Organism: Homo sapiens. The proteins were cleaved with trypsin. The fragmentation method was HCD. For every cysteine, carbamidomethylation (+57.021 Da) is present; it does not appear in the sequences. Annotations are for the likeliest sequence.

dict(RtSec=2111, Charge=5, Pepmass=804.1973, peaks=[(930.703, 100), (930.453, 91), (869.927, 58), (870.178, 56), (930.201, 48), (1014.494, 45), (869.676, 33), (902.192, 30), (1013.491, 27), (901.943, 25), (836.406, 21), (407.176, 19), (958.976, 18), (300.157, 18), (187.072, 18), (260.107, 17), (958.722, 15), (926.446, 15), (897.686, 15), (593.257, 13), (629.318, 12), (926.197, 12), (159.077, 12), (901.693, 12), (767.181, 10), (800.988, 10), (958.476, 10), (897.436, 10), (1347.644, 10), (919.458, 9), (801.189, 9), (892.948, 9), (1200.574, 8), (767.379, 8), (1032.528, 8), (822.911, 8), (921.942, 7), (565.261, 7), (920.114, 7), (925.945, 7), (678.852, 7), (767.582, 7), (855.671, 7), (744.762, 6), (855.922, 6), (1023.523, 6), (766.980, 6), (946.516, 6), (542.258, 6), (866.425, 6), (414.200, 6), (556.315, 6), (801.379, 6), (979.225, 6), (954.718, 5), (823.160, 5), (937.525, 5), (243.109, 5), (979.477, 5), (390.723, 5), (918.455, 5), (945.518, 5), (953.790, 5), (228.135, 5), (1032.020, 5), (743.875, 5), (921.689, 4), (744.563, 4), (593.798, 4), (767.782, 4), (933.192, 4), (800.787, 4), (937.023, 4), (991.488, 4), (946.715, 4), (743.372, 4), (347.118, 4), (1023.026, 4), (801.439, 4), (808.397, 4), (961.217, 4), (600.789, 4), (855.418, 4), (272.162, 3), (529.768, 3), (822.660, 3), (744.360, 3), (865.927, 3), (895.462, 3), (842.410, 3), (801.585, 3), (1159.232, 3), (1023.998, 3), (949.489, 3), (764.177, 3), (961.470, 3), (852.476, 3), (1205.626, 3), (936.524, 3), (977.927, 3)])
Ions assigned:
y7^2	390.723
y8 +D	895.462
y9^2 +Y	529.768
y10^2 +Q	593.798
y11^2 +A	629.318
y12^2 +V	678.852
y13^2 +E	743.372
y15^2 +GE	836.406
y16^2 +L	892.948
y17^2 +L	949.489
y18^2 +F	1023.026
y30^3	1159.232
y32^5 +NQ	744.360
y33^5 +I	766.980
b2 +DA	187.072
b3 +I	300.157
b4 +N	414.200
b5 +Q	542.258
a2	159.077
a3	272.162
precursor-NH3^5	800.787
y13^2+i	743.875
y32^5+i	744.563
y32^5+2i	744.762
y33^5+i	767.181
y33^5+2i	767.379
y33^5+3i	767.582
precursor-NH3^5+i	800.988
precursor-NH3^5+2i	801.189
y18^2+i	1023.523
Peptide: DAINQGMDEELERDEKVFLLGEEVAQYDGAYKVSR (0.90)
PTMs: none
Chemical formula: C173H270N46O62S
Monoisotopic mass: 4015.9109 Da
Matched intensity: 20%
Backbone bonds with an ion: 15 of 34
Measured neutral mass: 4015.950 Da